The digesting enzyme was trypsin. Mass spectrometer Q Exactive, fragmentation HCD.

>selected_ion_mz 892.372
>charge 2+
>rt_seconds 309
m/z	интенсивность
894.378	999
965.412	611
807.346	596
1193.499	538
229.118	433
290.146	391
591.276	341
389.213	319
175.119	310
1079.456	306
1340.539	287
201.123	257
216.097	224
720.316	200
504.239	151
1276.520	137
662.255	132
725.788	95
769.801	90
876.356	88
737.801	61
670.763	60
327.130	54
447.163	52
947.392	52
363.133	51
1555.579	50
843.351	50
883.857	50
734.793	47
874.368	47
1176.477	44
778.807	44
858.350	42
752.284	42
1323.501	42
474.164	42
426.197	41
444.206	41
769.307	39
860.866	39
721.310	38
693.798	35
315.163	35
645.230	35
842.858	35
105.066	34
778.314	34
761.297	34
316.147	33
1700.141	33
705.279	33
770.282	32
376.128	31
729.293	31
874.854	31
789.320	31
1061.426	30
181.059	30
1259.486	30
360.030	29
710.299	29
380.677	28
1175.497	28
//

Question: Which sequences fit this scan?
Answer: VESQM[+15.9949]NNASSESDVDR - 99%

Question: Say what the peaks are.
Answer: 175.119 y1 +R, 290.146 y2 +D, 389.213 y3 +V, 504.239 y4 +D, 591.276 y5 +S, 720.316 y6 +E, 807.346 y7 +S, 894.378 y8 +S, 965.412 y9 +A, 1079.456 y10 +N, 1193.499 y11 +N, 1340.539 y12 +M[+15.9949], 670.763 y12^2+, 734.793 y13^2+ +Q, 778.314 y14^2+ +S, 229.118 b2 +VE, 316.147 b3 +S, 444.206 b4 +Q, 705.279 b6 +M[+15.9949]N, 876.356 y8-H2O, 947.392 y9-H2O, 1175.497 y11-H2O, 1176.477 y11-NH3, 1323.501 y12-NH3, 662.255 y12-NH3^2+, 725.788 y13-H2O^2+, 769.307 y14-H2O^2+, 769.801 y14-NH3^2+, 426.197 b4-H2O, 201.123 a2, 883.857 precursor-NH3^2+, 216.097 int(SQ), 363.133 int(SQM[+15.9949]), 376.128 int(M[+15.9949]NN), 447.163 int(M[+15.9949]NNA)

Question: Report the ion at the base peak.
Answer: At m/z 894.378: y8, corresponding to the last 8 residues (SSESDVDR), charge 1+.